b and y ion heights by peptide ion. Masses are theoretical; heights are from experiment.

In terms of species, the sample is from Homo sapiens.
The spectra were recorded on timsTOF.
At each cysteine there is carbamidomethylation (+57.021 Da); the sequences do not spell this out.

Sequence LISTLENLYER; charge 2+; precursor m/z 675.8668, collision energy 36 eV
415.26 58% b4
467.22 40% y3
694.35 48% y5
823.39 51% y6
936.48 38% y7
1037.53 25% y8
1124.56 100% y9

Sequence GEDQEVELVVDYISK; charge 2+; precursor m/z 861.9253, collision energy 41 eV
430.16 52% b4
510.29 57% y4
559.20 52% b5
625.32 29% y5
658.27 34% b6
724.39 100% y6
787.31 95% b7
823.46 70% y7
900.39 53% b8
936.54 51% y8
999.46 51% b9
1065.58 39% y9
1293.69 43% y11

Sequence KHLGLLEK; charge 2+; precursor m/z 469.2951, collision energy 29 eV
266.16 85% b2
389.24 74% y3
436.27 53% b4
549.35 23% b5
559.34 48% y5
662.43 100% b6
672.43 60% y6
809.49 56% y7